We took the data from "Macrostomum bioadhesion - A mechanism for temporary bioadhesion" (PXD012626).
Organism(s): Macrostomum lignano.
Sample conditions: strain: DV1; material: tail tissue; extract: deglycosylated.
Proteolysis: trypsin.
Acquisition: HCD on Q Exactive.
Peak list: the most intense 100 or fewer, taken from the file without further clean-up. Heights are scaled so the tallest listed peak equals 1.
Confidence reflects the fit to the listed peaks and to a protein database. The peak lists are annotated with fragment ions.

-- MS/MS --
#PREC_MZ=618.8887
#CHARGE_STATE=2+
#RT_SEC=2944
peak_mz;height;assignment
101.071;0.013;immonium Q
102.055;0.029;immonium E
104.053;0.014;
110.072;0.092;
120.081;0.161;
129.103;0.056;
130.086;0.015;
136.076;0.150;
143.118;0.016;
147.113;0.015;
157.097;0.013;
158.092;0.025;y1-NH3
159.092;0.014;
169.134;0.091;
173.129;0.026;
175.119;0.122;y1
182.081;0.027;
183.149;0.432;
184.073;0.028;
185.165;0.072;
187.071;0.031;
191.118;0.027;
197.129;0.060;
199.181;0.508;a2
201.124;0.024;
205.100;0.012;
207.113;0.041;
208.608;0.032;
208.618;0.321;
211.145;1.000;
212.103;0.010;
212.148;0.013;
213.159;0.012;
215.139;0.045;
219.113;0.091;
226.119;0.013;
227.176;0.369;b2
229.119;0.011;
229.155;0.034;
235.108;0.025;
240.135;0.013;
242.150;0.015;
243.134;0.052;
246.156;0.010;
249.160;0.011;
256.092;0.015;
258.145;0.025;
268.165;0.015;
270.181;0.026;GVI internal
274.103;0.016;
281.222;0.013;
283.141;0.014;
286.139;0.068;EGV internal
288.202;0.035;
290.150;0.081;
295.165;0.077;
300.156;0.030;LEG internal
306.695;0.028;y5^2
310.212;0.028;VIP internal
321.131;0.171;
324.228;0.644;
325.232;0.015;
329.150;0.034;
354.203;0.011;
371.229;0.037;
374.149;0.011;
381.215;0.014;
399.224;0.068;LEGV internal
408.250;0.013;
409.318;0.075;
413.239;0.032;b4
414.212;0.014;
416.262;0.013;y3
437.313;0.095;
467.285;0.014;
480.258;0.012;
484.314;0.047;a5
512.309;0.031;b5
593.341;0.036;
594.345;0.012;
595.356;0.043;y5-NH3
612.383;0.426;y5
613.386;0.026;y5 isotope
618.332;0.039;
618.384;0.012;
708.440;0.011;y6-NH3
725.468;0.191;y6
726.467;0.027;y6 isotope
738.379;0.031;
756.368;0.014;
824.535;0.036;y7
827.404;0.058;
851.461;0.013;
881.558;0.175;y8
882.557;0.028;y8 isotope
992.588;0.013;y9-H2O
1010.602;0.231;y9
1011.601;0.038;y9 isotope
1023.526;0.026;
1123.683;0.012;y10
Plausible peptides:
* LLEGVIPVIQR (near certain, 99%)
Modified residues: none
Calculated monoisotopic mass: 1235.7602 Da
Intensity explained: 36%
Protein match: GLOBIN domain-containing protein (A0A1I8I8W0)
Measured neutral mass: 1235.763 Da
Order not shown by the fragments: P7-V8, I9-Q10